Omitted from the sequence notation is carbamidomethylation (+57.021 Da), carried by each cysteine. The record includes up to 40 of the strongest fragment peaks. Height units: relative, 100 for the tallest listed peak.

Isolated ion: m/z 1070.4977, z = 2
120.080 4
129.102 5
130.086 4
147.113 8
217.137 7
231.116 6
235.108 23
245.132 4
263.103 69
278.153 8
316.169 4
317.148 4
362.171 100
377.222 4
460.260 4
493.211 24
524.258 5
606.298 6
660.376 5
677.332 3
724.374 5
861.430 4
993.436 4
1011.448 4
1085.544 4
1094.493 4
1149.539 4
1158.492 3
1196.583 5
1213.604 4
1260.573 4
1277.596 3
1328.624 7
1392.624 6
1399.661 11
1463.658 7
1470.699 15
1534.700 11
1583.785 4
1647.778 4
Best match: DFVMIAADQSNSHSIM[+15.9949]VMK
Posterior probability: 99%
Next best: n/a
Elemental formula: C90H146N24O30S3 | Monoisotopic mass: 2138.9799 Da | Error: +0.5 ppm | Matched intensity: 94% | Bonds covered: 14 of 18 | Order not fixed by the main ion series: D1-F2, S10-S12, S14-I15
Fragment matches: 362.171: b3 | 263.103: b2 | 493.211: b4 | 235.108: a2 | 1470.699: y14-CH4SO | 1534.700: y14 | 1399.661: y13-CH4SO | 278.153: y2 | 147.113: y1 | 1328.624: y12-CH4SO | 217.137: MI-CO internal | 1463.658: y13 | 606.298: b5 | 231.116: VM internal | 1392.624: y12 | 724.374: y6 | 524.258: y4 | 660.376: y6-CH4SO | 129.102: y1-H2O | 1085.544: y10-CH4SO | 245.132: MI internal | 1260.573: y11-NH3 | 1583.785: y15-CH4SO | 460.260: y4-CH4SO | 120.080: immonium F | 1213.604: y11-CH4SO | 1149.539: y10 | 316.169: MIA internal | 1647.778: y15 | 377.222: y3 | 130.086: y1-NH3 | 861.430: y7 | 677.332: b6 | 1277.596: y11

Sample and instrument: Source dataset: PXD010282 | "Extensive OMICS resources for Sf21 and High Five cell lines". The study's record names Spodoptera frugiperda and Trichoplusia ni. Recorded for this sample: strain: Sf21; material: cells; extract: tryptic peptides, high pH reversed-phase prefractionated; method: MaxQuant Andromeda peak list, HCD FTMS. Proteolysis: trypsin. Fragment peaks have been charge-reduced to 1+ wherever their charge could be determined.